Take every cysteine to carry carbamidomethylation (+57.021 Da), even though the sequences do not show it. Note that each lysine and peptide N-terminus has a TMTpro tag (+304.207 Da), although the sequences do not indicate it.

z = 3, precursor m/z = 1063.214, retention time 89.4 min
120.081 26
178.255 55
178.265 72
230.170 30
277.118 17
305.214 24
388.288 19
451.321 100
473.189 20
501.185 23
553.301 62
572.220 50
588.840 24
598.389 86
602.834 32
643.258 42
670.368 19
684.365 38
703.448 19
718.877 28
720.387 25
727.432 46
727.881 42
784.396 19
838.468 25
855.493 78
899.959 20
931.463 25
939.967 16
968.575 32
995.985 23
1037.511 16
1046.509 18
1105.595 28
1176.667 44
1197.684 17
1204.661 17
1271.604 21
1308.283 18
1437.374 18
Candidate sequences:
* RIEGGSSNVFSM(ox)FEQ(deam)TQIQEFK	40%
Neutral mass: 3186.620 Da
Assigned peaks:
y1	451.321
y2	598.389
y3	727.432
y4	855.493
y5	968.575
y7	1197.684
b3	703.448
b8	1105.595
b8^2+	553.301
b9	1204.661
b9^2+	602.834
b14^2+	931.463
b15^2+	995.985
b16^2+	1046.509
y4-NH3	838.468
b12-H2O^2+	784.396
a9	1176.667
internal FE	277.118
immonium F	120.081
tag ion	305.214

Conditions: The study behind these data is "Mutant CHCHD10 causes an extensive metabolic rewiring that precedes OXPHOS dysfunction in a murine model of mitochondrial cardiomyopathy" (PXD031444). The sample derives from Mus musculus. Sample details: material: heart. Protein digestion was performed with trypsin. Fragmentation by HCD; spectra measured on Orbitrap Fusion Lumos.